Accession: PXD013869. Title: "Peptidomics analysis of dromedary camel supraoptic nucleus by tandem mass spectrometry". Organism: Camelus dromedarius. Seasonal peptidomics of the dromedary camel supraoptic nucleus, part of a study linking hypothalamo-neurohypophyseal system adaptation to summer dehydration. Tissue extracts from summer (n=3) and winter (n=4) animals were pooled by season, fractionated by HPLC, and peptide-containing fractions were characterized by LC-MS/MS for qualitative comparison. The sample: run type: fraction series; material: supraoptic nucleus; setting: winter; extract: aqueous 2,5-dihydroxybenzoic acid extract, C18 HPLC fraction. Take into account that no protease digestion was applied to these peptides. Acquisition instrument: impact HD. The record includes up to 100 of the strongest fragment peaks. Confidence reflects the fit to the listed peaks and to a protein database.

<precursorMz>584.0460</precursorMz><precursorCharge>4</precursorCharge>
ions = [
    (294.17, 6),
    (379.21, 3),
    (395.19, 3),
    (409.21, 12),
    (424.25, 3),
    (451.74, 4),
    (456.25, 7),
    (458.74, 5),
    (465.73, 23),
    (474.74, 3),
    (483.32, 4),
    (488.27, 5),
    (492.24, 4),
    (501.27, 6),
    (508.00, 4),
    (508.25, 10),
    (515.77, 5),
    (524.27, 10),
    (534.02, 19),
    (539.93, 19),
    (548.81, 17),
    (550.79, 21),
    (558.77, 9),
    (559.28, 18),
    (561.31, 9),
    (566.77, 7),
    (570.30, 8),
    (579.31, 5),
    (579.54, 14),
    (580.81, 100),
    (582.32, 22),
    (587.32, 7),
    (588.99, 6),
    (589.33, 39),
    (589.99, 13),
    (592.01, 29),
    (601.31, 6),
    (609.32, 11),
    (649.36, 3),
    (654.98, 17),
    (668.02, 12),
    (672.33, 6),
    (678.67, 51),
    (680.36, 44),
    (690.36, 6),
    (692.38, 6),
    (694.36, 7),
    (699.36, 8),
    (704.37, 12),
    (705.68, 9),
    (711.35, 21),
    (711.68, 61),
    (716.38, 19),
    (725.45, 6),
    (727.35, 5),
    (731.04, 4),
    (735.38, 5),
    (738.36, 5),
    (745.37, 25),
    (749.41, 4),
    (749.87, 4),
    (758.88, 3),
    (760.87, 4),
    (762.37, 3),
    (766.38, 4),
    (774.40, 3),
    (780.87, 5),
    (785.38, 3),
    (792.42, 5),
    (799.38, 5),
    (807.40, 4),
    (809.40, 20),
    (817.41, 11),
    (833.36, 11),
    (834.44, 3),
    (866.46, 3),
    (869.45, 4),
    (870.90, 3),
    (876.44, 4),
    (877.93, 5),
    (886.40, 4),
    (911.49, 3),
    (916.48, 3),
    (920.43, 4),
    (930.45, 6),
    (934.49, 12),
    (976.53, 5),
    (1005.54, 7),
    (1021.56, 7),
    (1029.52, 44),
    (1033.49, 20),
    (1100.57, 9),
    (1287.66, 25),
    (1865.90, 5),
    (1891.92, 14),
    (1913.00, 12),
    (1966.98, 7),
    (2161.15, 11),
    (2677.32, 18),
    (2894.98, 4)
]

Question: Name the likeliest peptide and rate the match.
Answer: VTVAAHHPGDFTPSVHASLDKF
Confidence: 99%

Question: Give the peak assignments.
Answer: y2 (294.17), int VAAH (379.21), y3 (409.21), b5-18 (424.25), y8^2 (458.74), y20^4 (534.02), y15^3 (539.93), y10^2 (550.79), y21^4 (559.28), b6-18 (561.31), b6 (579.31), precursor-18^4 (579.54), y11^2 (601.31), y5 (609.32), y18^3 (654.98), y19^3 (678.67), y6 (680.36), y20^3 (711.68), b7 (716.38), y21^3 (745.37), b15-18^2 (749.87), b15^2 (758.88), y14^2 (760.87), y15^2 (809.40), y7 (817.41), y16^2 (877.93), y8 (916.48), y10 (1100.57), y17 (1891.92)